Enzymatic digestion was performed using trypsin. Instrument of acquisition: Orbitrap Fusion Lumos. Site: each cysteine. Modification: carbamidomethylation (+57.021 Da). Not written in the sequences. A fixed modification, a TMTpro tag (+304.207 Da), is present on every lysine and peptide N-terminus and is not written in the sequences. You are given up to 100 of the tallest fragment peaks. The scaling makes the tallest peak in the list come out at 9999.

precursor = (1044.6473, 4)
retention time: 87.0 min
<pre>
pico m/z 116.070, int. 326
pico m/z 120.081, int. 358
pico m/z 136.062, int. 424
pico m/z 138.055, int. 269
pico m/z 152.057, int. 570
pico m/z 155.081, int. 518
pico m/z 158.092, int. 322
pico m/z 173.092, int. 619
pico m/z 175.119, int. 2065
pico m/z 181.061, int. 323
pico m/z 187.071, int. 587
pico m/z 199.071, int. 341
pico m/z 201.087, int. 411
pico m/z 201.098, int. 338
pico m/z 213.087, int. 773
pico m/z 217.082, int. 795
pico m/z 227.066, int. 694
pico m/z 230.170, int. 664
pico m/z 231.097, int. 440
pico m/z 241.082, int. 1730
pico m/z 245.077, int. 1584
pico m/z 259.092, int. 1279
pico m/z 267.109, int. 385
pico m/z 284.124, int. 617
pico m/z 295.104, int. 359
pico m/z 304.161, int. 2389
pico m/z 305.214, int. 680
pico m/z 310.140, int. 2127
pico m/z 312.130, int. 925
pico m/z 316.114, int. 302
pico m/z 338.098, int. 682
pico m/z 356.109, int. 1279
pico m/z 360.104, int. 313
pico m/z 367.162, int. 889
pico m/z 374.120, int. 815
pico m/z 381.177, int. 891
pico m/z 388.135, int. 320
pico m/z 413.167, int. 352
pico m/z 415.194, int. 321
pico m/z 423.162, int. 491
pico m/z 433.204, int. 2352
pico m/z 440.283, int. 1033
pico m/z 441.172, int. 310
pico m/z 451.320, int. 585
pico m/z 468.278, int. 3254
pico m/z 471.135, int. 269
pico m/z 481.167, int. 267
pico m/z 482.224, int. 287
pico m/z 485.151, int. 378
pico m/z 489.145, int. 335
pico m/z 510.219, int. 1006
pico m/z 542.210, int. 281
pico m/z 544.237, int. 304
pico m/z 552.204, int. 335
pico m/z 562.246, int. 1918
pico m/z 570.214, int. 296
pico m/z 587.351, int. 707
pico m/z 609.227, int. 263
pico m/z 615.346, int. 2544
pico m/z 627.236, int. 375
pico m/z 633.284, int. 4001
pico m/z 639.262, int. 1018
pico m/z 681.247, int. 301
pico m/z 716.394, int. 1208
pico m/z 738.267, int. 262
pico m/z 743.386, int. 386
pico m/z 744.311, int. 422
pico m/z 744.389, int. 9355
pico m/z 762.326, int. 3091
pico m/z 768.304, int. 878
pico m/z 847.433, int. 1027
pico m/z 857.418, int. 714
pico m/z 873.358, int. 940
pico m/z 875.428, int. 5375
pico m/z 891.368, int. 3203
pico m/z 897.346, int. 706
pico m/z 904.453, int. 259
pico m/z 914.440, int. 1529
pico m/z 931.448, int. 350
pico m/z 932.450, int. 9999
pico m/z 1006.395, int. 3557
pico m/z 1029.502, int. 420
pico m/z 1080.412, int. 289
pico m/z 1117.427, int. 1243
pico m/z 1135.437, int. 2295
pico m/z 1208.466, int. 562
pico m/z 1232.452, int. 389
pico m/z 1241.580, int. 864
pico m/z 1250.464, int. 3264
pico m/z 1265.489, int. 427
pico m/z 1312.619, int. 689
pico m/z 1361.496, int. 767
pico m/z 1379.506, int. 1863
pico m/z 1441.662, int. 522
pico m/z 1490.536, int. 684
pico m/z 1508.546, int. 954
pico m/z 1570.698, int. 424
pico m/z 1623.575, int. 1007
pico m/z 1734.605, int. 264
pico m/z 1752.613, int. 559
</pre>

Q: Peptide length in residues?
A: 33 residues.

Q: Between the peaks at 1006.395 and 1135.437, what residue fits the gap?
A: The gap comes to 129.042. The residue that fits is glutamate (E), residue mass 129.043.

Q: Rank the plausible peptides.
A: YFEMGPPDAEEEEGS[Phospho]GQGEEDEEDEDEEAEEER [secure, 99%]

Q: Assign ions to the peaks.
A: 175.119 -> y1 +R; 304.161 -> y2 +E; 433.204 -> y3 +E; 562.246 -> y4 +E; 633.284 -> y5 +A; 762.326 -> y6 +E; 891.368 -> y7 +E; 1006.395 -> y8 +D; 1135.437 -> y9 +E; 1250.464 -> y10 +D; 1379.506 -> y11 +E; 1508.546 -> y12 +E; 1623.575 -> y13 +D; 1752.613 -> y14 +E; 468.278 -> b1 +Y; 615.346 -> b2 +F; 744.389 -> b3 +E; 875.428 -> b4 +M; 932.450 -> b5 +G; 1029.502 -> b6 +P; 1241.580 -> b8 +PD; 1312.619 -> b9 +A; 1441.662 -> b10 +E; 1570.698 -> b11 +E; 158.092 -> y1-17; 415.194 -> y3-18; 544.237 -> y4-18; 744.311 -> y6-18; 873.358 -> y7-18; 1117.427 -> y9-18; 1232.452 -> y10-18; 1361.496 -> y11-18; 681.247 -> y11-18^2+; 1490.536 -> y12-18; 1734.605 -> y14-18; 857.418 -> b4-18; 914.440 -> b5-18; 440.283 -> a1; 587.351 -> a2; 716.394 -> a3; 847.433 -> a4; 904.453 -> a5; 155.081 -> int(GP); 173.092 -> int(AE-28); 187.071 -> int(DA); 201.087 -> int(AE); 213.087 -> int(PD); 217.082 -> int(ED-28); 227.066 -> int(ED-18); 231.097 -> int(EE-28); 241.082 -> int(EE-18); 245.077 -> int(ED); 259.092 -> int(EE); 284.124 -> int(PDA); 310.140 -> int(PPD); 316.114 -> int(DAE); 356.109 -> int(EED-18); 360.104 -> int(DED); 367.162 -> int(GPPD); 374.120 -> int(EED); 381.177 -> int(PPDA); 388.135 -> int(EEE); 413.167 -> int(PDAE); 489.145 -> int(DEED); 510.219 -> int(PPDAE); 542.210 -> int(PDAEE); 639.262 -> int(PPDAEE); 120.081 -> imm F; 305.214 -> whole tag